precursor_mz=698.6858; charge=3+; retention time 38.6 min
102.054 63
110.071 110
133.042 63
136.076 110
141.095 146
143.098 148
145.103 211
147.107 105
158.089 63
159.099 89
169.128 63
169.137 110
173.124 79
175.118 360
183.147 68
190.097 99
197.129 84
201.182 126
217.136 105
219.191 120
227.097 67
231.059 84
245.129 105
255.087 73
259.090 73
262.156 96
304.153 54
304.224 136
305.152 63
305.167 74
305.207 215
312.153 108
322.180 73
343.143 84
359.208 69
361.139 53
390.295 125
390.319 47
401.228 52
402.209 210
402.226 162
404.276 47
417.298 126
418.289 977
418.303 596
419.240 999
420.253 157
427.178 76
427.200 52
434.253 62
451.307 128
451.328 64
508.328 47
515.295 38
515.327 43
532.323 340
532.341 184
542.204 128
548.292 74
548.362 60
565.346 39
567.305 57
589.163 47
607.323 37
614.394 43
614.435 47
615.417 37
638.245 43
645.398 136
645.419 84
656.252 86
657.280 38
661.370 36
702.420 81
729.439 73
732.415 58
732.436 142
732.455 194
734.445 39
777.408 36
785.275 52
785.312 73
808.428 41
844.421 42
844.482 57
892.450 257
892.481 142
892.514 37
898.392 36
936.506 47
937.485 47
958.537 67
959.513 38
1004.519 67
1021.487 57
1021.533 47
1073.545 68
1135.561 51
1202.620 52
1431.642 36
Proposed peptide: (+304.21)-LPVDDDNEC(+57.02)SLLPFR
How sure: very strong, 99%
Monoisotopic mass: 2093.0406 Da
Precursor error: -2.4 ppm
Bonds covered: 11 of 14
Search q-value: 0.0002
Source protein: allantoinase (Ahy_B10g101038, A0A444WYF6)
Position in protein: 38-52
Species: Arachis hypogaea
Order not shown by the fragments: P2-D4, P13-F14
Peaks accounted for:
133.042,immonium C(cam)
175.118,y1
305.167,y2-NH3
390.295,a1
401.228,y3-H2O
402.209,y3-NH3
418.303,b1
419.240,y3
515.295,y4-NH3
532.323,y4
645.398,y5
656.252,int PVDDDN
729.439,b4
732.436,y6
844.482,b5
892.481,y7
959.513,b6
1021.533,y8
1073.545,b7
1135.561,y9
1431.642,b10-H2O

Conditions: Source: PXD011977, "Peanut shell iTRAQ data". Derived from Arachis hypogaea. Recorded for this sample: run type: fraction series; material: shell; extract: high-pH reversed-phase peptide fraction; itraq channels: mixed treatment conditions. Proteolysis was carried out with trypsin. Instrument used: TripleTOF 5600.